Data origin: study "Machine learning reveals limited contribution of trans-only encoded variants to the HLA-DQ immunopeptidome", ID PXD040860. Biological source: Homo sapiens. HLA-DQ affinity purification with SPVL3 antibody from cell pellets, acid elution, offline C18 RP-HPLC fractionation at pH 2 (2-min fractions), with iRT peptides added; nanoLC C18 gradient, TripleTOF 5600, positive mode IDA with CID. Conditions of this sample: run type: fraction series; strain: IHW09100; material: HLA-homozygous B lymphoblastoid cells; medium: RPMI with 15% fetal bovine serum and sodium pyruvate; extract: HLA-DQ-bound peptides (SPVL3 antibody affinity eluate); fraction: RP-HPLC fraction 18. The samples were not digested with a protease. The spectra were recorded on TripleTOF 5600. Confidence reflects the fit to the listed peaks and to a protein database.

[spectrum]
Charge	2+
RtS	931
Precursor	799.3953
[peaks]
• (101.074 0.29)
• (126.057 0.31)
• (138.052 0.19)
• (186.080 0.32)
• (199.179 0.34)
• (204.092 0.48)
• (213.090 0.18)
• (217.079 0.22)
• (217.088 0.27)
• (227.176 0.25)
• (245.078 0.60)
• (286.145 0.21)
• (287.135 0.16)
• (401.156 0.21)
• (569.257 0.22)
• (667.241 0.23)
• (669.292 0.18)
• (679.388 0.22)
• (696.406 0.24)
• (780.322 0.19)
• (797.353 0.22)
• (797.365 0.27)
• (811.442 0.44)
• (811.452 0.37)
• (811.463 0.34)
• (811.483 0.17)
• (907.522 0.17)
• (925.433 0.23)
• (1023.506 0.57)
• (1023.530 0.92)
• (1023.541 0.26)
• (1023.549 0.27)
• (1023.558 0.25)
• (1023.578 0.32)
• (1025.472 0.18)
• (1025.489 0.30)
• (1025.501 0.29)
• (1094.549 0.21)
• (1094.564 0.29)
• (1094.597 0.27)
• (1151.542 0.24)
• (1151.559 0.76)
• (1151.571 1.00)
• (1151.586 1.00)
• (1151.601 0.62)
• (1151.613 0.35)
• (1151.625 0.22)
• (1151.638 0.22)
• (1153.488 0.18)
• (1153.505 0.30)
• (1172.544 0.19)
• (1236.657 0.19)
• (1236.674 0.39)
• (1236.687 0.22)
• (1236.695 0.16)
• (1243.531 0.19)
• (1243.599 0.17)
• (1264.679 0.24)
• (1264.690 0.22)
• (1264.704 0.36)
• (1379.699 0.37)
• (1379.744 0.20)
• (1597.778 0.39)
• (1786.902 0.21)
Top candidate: LLQANRDPDAGIDEA
Estimated confidence: 0.99
Alternatives: nothing close
Mods: none
Molecular formula: C66H108N20O26
Calculated monoisotopic mass: 1596.7744 Da
Intensity explained: 25%
Backbone bonds with an ion: 8 of 14
Precursor neutral mass: 1596.776 Da
Fragment matches:
227.176 b2
696.406 b6
811.442 b7
1023.530 b9
1094.564 b10
1151.586 b11
1264.679 b12
1379.699 b13
679.388 b6-NH3
199.179 a2
1236.674 a12
569.257 PDAGID internal